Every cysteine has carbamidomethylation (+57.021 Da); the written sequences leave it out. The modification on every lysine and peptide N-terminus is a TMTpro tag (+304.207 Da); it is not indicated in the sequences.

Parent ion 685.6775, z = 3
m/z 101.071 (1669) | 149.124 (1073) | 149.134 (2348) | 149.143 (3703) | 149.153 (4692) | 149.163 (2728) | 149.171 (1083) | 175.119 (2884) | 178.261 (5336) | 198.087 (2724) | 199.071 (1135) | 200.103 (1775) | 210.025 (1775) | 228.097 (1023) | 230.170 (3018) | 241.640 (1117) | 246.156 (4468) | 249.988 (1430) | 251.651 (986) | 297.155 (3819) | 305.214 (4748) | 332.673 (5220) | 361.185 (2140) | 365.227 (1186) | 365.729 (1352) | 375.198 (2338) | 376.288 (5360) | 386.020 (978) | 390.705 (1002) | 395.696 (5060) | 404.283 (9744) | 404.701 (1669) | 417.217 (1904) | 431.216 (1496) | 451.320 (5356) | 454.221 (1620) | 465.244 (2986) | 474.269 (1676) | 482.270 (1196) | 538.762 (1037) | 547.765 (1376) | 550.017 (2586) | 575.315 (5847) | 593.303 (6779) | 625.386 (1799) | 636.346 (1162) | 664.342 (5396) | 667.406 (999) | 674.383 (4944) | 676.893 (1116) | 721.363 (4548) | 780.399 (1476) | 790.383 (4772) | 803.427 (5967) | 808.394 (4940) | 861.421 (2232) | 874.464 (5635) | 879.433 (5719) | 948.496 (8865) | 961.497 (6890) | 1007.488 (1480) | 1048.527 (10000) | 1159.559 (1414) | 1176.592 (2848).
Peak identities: y1 +R at 175.119 | y2 +A at 246.156 | y3 +E at 375.198 | y4 +V at 474.269 | y5 +T at 575.315 | y6 +V at 674.383 | y7 +E at 803.427 | y8 +A at 874.464 | y9 +S at 961.497 | y10 +S at 1048.527 | y11 +Q at 1176.592 | b1 +C at 465.244 | b2 +Q at 593.303 | b3 +A at 664.342 | b4 +G at 721.363 | b5 +S at 808.394 | b6 +A at 879.433 | b7 +Q at 1007.488 | y11-NH3 at 1159.559 | b5-H2O at 790.383 | b6-H2O at 861.421 | a3 at 636.346 | a5 at 780.399 | int QA at 200.103 | Imm-Q at 101.071 | tag ion at 305.214
Proposed sequence: CQAGSAQSSAEVTVEAR, probability 0.99
Mods: only the fixed ones
Backbone bonds with an ion: 16 of 16
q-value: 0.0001
Measured neutral mass: 2054.011 Da

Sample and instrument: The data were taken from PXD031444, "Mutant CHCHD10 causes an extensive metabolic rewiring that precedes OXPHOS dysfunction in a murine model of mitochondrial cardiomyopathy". organism=Mus musculus. The sample: material: heart. Cleavage enzyme: trypsin. Fragment spectra were generated by HCD and measured on Orbitrap Fusion Lumos.